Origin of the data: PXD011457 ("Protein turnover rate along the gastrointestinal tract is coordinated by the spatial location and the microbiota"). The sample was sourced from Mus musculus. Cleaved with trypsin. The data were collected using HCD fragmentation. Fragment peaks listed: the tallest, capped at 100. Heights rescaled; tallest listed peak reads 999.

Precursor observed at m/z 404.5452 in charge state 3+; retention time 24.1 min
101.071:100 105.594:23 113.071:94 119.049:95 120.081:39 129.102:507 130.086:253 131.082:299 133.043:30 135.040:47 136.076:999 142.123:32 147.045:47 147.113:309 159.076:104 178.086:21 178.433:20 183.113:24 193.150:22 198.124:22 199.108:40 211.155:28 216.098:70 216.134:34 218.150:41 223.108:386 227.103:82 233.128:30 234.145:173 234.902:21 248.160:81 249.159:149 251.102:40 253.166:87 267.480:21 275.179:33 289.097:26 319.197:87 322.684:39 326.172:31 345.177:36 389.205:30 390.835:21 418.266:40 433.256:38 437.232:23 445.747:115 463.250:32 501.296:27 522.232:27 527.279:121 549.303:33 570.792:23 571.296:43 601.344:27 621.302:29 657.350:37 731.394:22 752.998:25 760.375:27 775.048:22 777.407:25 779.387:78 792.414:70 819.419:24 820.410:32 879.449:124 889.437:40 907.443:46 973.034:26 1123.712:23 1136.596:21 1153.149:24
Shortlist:
#1 ASYIRVC(cam)QSK (99%)
Modified residues: carbamidomethylation on C7
Formula: C51H86N16O16S
Calculated monoisotopic mass: 1210.6128 Da
Error: +0.8 ppm
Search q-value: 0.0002
Protein match: OCIA domain-containing protein 2 (Ociad2, Q9D8W7)
Protein positions: 100-109
Fragment annotation:
  147.113 y1
  234.145 y2
  522.232 y4
  621.302 y5
  777.407 y6
  389.205 y6^2
  445.747 y7^2
  527.279 y8^2
  570.792 y9^2
  159.076 b2
  129.102 y1-H2O
  130.086 y1-NH3
  216.134 y2-H2O
  345.177 y3-NH3
  760.375 y6-NH3
  437.232 y7-NH3^2
  131.082 a2
  216.098 int. QS
  223.108 int. SY-CO
  251.102 int. SY
  289.097 int. C(cam)Q
  433.256 int. YIR
  101.071 imm. Q
  133.043 imm. C(cam)
  136.076 imm. Y